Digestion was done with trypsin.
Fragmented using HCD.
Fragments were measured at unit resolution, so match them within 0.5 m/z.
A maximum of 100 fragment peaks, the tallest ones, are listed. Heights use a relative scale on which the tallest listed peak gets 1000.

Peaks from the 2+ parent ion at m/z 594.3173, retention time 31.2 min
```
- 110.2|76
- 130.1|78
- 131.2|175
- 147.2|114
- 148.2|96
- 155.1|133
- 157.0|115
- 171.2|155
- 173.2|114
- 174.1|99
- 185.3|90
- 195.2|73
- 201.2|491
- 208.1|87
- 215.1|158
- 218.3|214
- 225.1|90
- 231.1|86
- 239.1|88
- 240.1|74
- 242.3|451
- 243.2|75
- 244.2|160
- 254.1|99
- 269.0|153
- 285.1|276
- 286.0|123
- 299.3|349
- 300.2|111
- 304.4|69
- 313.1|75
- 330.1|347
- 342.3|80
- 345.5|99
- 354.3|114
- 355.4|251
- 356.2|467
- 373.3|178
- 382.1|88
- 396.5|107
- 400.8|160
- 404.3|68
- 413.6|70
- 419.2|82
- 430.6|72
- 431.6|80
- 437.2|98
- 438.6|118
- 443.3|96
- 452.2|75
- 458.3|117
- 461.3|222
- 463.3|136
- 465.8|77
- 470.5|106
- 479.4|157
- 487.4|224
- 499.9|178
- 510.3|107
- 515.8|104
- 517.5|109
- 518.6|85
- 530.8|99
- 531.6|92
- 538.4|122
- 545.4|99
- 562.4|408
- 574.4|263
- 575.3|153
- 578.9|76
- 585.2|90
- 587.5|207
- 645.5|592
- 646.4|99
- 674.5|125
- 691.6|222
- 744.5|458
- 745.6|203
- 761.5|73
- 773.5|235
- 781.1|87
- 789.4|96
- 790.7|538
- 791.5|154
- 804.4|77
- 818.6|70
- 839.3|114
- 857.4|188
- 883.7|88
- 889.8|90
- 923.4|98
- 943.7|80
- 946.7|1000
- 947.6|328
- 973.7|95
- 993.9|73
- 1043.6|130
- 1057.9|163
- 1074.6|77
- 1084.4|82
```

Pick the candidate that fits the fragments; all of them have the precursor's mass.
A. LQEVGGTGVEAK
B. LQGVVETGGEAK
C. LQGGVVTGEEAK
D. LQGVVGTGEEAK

B

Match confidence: 99%
What each peak is: [(147.2, "y1"), (218.3, "y2"), (404.3, "y4"), (461.3, "y5"), (562.4, "y6"), (691.6, "y7"), (790.7, "y8"), (946.7, "y10"), (1074.6, "y11"), (242.3, "b2"), (299.3, "b3"), (130.1, "y1-NH3"), (674.5, "y7-NH3"), (773.5, "y8-NH3"), (479.4, "b5-H2O"), (947.6, "y10 M+1")]